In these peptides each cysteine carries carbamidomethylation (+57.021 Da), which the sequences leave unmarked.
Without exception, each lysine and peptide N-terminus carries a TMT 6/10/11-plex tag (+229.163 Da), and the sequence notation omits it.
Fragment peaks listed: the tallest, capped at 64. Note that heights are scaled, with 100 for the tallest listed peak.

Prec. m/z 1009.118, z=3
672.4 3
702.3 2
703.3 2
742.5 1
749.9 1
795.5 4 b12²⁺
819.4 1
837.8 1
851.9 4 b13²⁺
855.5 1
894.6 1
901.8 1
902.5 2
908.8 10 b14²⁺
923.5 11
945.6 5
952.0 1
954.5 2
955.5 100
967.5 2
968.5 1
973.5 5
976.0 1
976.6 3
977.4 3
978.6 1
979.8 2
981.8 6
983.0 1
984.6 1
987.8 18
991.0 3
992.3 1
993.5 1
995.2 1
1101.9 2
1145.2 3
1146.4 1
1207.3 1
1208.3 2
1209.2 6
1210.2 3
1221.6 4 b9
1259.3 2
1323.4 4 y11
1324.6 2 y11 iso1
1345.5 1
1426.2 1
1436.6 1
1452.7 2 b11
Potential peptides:
  GYLGINCVDACHLNPCENM(+15.99)GACVR (90%)
Mods: oxidation on M19
Molecular formula: C120[13C]4H198N37[15N]O40S5
Theoretical neutral mass: 3024.3336 Da
Source protein: Cadherin EGF LAG seven-pass G-type receptor 1 (CELSR1, Q9NYQ6)
Species: Homo sapiens
Measured neutral mass: 3024.332 Da
Residues whose order the peaks leave open: G1-D9, A10-C11, P15-R24

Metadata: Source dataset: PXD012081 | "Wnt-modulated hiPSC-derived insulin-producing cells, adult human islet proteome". Sample source (organism): Homo sapiens. Proteins were cut into peptides with trypsin. Measured on Orbitrap Fusion (CID). Low-resolution MS/MS; allow 0.5 m/z on fragment masses.